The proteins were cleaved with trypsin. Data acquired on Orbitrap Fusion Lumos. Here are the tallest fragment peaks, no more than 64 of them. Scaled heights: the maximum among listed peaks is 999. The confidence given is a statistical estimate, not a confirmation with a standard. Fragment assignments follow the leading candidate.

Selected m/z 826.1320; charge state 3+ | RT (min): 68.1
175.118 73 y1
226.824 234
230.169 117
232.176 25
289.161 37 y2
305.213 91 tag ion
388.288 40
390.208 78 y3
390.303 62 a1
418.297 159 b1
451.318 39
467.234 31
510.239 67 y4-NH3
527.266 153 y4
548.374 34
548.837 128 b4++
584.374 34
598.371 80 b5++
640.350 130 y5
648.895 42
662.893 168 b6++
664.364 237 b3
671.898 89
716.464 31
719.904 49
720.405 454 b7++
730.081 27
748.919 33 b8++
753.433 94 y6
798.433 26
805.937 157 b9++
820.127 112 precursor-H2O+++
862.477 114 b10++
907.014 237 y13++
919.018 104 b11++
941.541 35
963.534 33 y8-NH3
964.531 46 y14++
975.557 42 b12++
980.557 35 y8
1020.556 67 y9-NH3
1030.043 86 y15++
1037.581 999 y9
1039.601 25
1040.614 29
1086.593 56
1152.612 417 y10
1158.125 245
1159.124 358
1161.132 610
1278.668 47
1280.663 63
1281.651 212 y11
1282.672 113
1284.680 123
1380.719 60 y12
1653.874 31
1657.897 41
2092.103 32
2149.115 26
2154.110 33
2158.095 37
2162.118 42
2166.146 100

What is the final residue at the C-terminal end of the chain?
R = arginine.

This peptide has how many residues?
16 residues in total.

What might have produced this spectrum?
(+304.21)-LMDK(+304.21)VEN(+0.98)GNIILHTNR
Match probability: 0.99
Other possibilities: none close

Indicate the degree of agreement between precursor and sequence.
From the calculated m/z, 826.1328, an error of -0.9 ppm follows.

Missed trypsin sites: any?
Missed after K4; count 1.

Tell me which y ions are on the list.
y1, y2, y3, y4, y5, y6, y8, y9, y10, y11, y12, y13, y14 and y15.